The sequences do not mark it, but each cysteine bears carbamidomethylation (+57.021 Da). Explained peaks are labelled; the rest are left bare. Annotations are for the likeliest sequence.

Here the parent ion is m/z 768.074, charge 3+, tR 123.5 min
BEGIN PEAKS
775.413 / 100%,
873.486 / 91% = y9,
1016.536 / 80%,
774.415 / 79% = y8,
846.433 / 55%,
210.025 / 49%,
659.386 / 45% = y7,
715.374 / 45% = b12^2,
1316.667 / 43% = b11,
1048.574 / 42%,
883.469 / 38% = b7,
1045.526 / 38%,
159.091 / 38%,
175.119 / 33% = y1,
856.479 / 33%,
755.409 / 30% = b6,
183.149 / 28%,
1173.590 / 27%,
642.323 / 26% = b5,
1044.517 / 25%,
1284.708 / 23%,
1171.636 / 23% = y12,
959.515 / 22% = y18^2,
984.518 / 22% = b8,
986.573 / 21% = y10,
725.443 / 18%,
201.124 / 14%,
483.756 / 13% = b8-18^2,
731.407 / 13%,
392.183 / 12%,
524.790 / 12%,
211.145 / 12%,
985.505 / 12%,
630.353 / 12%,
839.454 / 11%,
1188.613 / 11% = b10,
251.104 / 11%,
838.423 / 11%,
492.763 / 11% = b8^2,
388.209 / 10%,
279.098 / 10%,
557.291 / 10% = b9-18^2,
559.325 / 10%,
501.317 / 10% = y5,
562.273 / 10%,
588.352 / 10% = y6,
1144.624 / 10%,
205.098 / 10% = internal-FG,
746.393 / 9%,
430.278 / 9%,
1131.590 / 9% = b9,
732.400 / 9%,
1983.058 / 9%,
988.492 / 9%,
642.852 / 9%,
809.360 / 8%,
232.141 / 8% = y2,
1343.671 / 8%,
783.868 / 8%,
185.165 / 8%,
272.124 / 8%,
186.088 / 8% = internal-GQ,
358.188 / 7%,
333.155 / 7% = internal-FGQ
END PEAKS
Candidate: RLDEQLQTFGQIVDASGLVGR - 50% or RLDEQLQTFGQIVDASGIVGR - 50%
I/L variants: identical fragment masses.
Measured neutral mass: 2301.200 Da

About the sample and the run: Proteolysis: trypsin. Instrument used: Q Exactive.